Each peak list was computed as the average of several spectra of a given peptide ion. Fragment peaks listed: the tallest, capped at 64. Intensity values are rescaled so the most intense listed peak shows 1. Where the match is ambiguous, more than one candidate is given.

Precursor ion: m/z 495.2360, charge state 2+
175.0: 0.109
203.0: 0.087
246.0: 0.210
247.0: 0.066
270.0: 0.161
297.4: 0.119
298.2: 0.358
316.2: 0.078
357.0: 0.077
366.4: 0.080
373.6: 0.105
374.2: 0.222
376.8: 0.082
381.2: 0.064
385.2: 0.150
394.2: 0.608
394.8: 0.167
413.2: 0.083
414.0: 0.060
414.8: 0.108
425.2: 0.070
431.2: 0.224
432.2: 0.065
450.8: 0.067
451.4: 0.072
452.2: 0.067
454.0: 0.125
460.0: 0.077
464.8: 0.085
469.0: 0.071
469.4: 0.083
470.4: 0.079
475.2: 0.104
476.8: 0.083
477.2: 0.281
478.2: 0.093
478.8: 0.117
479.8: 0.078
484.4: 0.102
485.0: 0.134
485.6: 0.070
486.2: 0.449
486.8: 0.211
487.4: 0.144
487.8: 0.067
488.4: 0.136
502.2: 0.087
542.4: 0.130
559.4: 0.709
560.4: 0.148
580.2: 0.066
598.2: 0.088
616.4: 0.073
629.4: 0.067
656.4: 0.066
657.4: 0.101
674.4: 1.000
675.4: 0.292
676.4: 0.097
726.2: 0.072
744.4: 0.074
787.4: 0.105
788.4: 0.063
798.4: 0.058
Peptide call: DSLDGQQAR
Assignment confidence: secure, 99%
Modified residues: none | Chemical formula: C38H64N14O17 | Explained intensity: 56% | Bond coverage: 6 of 8
Peaks accounted for: 175.0 -> y(1) or a(2) | 203.0 -> b(2) | 246.0 -> y(2) | 298.2 -> b(3)-18 | 316.2 -> b(3) | 374.2 -> y(3) | 394.2 -> y(7)(2+) | 413.2 -> b(4)-18 | 431.2 -> b(4) | 432.2 -> b(4) iso1 | 486.2 -> p-18(2+) | 502.2 -> y(4) | 559.4 -> y(5) | 560.4 -> y(5) iso1 | 598.2 -> b(6)-18 | 616.4 -> b(6) | 656.4 -> y(6)-18 | 674.4 -> y(6) | 675.4 -> y(6) iso1 | 726.2 -> b(7)-18 | 744.4 -> b(7) | 787.4 -> y(7) | 788.4 -> y(7) iso1 | 798.4 -> b(8)-17

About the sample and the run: The biological material was derived from Danio rerio. Fragmentation | CID. Fragments were measured at unit resolution, so match them within 0.5 m/z.